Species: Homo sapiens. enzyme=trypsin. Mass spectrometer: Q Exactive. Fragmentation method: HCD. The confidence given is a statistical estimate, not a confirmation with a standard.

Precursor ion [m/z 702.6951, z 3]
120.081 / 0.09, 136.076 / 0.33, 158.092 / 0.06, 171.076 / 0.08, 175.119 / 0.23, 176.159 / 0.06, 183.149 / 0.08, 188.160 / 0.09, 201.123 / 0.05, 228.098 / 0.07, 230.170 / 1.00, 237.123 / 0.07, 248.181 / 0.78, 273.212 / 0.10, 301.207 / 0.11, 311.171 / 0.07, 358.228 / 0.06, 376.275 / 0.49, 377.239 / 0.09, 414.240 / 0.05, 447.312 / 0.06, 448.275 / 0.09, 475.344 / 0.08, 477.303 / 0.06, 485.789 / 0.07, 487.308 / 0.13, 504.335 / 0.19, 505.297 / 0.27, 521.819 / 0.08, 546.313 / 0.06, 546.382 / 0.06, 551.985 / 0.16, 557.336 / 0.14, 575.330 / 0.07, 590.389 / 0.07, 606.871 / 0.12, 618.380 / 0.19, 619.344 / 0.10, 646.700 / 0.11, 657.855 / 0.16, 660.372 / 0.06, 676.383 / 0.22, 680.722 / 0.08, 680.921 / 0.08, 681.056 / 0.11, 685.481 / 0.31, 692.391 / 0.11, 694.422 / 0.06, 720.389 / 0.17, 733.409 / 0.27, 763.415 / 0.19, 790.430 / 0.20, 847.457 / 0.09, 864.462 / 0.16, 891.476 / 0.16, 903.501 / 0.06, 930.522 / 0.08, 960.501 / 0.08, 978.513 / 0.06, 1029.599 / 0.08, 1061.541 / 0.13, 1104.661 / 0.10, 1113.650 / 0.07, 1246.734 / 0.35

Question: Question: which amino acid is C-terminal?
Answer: Lysine, written K.

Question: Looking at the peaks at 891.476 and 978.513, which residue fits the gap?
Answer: The gap is 87.037, which matches serine (S), residue mass 87.032.

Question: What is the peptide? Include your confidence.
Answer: (+229.16)-FAGIDGTSTYTSGDQK(+229.16), confident, 99%

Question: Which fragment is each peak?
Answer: 120.081 (Imm-F), 136.076 (Imm-Y), 230.170 (whole tag), 376.275 (y1+), 377.239 (b1+), 448.275 (b2+), 477.303 (a3+), 487.308 (y2-NH3+), 504.335 (y2+), 505.297 (b3+), 590.389 (a4+), 618.380 (b4+), 676.383 (y4+), 733.409 (b5+), 763.415 (y5+), 790.430 (b6+), 864.462 (y6+), 891.476 (b7+), 960.501 (b8-H2O+), 978.513 (b8+), 1061.541 (b9-H2O+)

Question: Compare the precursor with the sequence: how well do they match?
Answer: Against the calculated m/z of 702.6967, the error is -2.3 ppm.

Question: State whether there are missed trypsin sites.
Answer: No.